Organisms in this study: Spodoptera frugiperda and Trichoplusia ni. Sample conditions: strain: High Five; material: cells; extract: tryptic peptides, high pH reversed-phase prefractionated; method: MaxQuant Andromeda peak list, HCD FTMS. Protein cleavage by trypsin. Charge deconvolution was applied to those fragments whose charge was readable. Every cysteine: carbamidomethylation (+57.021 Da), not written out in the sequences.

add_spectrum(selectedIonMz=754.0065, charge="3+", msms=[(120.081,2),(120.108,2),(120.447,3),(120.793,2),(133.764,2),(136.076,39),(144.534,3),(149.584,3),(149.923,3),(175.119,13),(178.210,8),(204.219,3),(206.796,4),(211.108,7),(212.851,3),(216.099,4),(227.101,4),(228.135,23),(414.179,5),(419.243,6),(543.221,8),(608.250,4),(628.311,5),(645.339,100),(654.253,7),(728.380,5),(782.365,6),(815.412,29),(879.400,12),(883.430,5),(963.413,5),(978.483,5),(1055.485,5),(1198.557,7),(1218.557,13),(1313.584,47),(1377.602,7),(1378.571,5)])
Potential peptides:
1) VQEFEHIN(+0.98)GYYSM(+15.99)PEMIR, probability 85%
Monoisotopic mass: 2258.9976 Da | Mass error: +0.0 ppm | Neutral mass: 2258.998 Da
Peak labels: {"y5": 645.339, "y11-CH4SO": 1313.584, "Y immonium": 136.076, "y7-CH4SO": 815.412, "b2": 228.135, "b10": 1218.557, "y1": 175.119, "y7": 879.400, "internal-EFEH": 543.221, "y10-CH4SO": 1198.557, "b2-NH3": 211.108, "y11": 1377.602, "y3": 419.243, "b7": 883.430, "b9": 1055.485, "y5-NH3": 628.311, "y6-CH4SO": 728.380, "internal-FEH": 414.179, "internal-PE": 227.101, "F immonium": 120.081}